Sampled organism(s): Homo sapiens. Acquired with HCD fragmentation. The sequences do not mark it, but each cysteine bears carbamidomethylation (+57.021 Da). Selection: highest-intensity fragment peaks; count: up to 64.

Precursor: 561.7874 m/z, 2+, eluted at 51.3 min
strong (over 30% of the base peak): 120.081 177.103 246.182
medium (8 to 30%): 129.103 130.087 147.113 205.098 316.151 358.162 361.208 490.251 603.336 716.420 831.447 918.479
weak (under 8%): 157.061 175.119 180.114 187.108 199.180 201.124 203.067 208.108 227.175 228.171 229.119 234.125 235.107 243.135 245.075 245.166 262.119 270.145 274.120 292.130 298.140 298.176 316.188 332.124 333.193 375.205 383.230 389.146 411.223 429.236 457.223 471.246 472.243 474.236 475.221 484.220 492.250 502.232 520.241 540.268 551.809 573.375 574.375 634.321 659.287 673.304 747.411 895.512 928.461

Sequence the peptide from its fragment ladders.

The precursor's neutral mass is 1121.560 Da, given m/z 561.7874 and charge 2+.

y ladder from the C-terminus, baseline water + proton = 19.018:
y1 147.113: +128.095 = K
y2 246.182: +99.069 = V
y3 361.208: +115.026 = D
y4 490.251: +129.043 = E
y5 603.336: +113.085 = L/I
y6 716.420: +113.084 = L/I
y7 831.447: +115.027 = D
y8 918.479: +87.032 = S
The gap from the last y ion to the whole peptide (MH+) is 204.09, which corresponds to perhaps F + G (order unknown)

For the b series, read from the N-terminus and start from a proton (1.007):
b2 205.098: +204.091 = perhaps F + G (order unknown)
b3 292.130: +87.032 = S
b5 520.241: +228.111 = perhaps D + L/I, or E + V, or M + P (order unknown)

The steps fix [gap 204.091]SDLLEDVK, where a mass stands for residues that they leave open. Mass does not tell L from I, so L stands for either.

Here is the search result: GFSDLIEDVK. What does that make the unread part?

- GF: calculated 204.090, observed 204.091
Peptide mass: 1121.560 Da (calculated).

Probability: 0.99
Labelled peaks: immonium F (120.081), y1-H2O (129.103), y1-NH3 (130.087), y1 (147.113), a2 (177.103), LI-CO internal (199.180), DL-CO internal (201.124), SD internal (203.067), b2 (205.098), LI internal (227.175), y2-H2O (228.171), DL internal (229.119), FS internal (235.107), IE internal (243.135), ED internal (245.075), y2 (246.182), b3-H2O (274.120), b3 (292.130), SDL-H2O internal (298.140), SDL internal (316.151), IED internal (358.162), y3 (361.208), b4-H2O (389.146), SDLI internal (429.236), DLIE internal (471.246), y4-H2O (472.243), y4 (490.251), b5-H2O (502.232), b5 (520.241), y5 (603.336), y6 (716.420), y7 (831.447), y8 (918.479)